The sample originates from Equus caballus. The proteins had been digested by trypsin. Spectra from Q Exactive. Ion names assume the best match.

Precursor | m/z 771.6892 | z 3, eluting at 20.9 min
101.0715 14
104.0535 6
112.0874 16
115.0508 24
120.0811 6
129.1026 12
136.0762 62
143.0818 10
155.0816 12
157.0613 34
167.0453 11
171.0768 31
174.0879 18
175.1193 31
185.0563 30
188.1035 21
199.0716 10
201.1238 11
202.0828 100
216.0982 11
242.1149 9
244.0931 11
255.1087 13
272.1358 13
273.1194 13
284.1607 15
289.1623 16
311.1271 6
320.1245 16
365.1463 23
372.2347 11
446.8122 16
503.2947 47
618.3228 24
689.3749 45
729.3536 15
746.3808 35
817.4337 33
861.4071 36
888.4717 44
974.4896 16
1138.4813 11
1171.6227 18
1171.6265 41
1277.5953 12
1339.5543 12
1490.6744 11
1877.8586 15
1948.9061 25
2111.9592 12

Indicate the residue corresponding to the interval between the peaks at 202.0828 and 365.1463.
The two peaks differ by 163.0635; this matches tyrosine (Y), residue mass 163.0633.

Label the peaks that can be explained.
175.12 = y1 | 289.16 = y2 | 503.29 = y4 | 618.32 = y5 | 746.38 = y6 | 861.41 = y7 | 974.49 = y8 | 1277.60 = y11 | 1877.86 = y16 | 1948.91 = y17 | 2111.96 = y18 | 202.08 = b2 | 365.15 = b3 | 1339.55 = b12 | 272.14 = y2-NH3 | 729.35 = y6-NH3 | 185.06 = b2-NH3 | 174.09 = a2 | 216.10 = int. DQ-CO | 244.09 = int. DQ | 101.07 = immonium Q | 104.05 = immonium M | 112.09 = immonium R-NH3 | 136.08 = immonium Y

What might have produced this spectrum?
SNYATMRPDSTDIDQDTINR (99%)

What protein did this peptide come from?
Collagen alpha-2(VI) chain (COL6A2, A0A9L0T114), residues 209 to 228.

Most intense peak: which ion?
The m/z 202.0828 peak is b2, meaning the first 2 residues (SN), charge 1+.

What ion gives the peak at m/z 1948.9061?
mz=1948.9061; ion=y17; description=the last 17 residues (ATMRPDSTDIDQDTINR), charge 1+

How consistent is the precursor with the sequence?
Taking 771.6852 as the calculated m/z, the error equals +5.1 ppm.